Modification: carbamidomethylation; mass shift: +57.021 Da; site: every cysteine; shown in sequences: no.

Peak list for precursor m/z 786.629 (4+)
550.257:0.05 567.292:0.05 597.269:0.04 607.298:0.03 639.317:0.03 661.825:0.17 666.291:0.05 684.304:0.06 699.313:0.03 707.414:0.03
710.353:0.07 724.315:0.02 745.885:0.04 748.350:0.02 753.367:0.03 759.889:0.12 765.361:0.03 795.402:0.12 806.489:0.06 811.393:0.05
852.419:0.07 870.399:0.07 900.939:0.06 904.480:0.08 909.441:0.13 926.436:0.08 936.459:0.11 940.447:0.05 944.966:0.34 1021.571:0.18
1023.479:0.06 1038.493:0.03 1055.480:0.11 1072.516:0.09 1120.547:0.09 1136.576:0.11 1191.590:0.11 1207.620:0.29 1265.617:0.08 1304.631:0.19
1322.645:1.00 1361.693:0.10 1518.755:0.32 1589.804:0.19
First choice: GPIENLFDHLADPVANNAWSYATNFVPGN
Probability correct: 90%
Explained intensity: 72%
Backbone bonds with an ion: 11 of 28
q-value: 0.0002
Observed mass: 3142.487 Da
Residues whose order the peaks leave open: G1-H9, W19-A22, T23-N29
Marked peaks:
550.257:0.05(none) 567.292:0.05(internal PVANNA) 597.269:0.04(none) 607.298:0.03(b(6)-NH3) 639.317:0.03(none) 661.825:0.17(b(12)(2+)) 666.291:0.05(none) 684.304:0.06(none) 699.313:0.03(none) 707.414:0.03(none)
710.353:0.07(b(13)(2+)) 724.315:0.02(none) 745.885:0.04(none) 748.350:0.02(y(7)) 753.367:0.03(none) 759.889:0.12(b(14)(2+)) 765.361:0.03(none) 795.402:0.12(b(15)(2+)) 806.489:0.06(none) 811.393:0.05(none)
852.419:0.07(b(16)(2+)) 870.399:0.07(none) 900.939:0.06(b(17)-NH3(2+)) 904.480:0.08(none) 909.441:0.13(b(17)(2+)) 926.436:0.08(none) 936.459:0.11(b(18)-NH3(2+)) 940.447:0.05(none) 944.966:0.34(b(18)(2+)) 1021.571:0.18(none)
1023.479:0.06(b(9)) 1038.493:0.03(none) 1055.480:0.11(none) 1072.516:0.09(b(20)-H2O(2+)) 1120.547:0.09(y(21)-H2O(2+)) 1136.576:0.11(b(10)) 1191.590:0.11(none) 1207.620:0.29(b(11)) 1265.617:0.08(none) 1304.631:0.19(b(12)-H2O)
1322.645:1.00(b(12)) 1361.693:0.10(none) 1518.755:0.32(b(14)) 1589.804:0.19(b(15))

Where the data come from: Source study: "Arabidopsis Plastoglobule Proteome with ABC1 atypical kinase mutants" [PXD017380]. Taxon: Arabidopsis thaliana. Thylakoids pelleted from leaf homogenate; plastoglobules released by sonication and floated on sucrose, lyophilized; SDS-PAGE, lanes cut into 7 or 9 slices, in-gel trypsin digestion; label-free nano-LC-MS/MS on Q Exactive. Recorded for this sample: strain: Col-0; time: 2.5 weeks growth; medium: soil, 16 hour photoperiod. Digestion was done with trypsin. For these measurements the instrument was Q Exactive.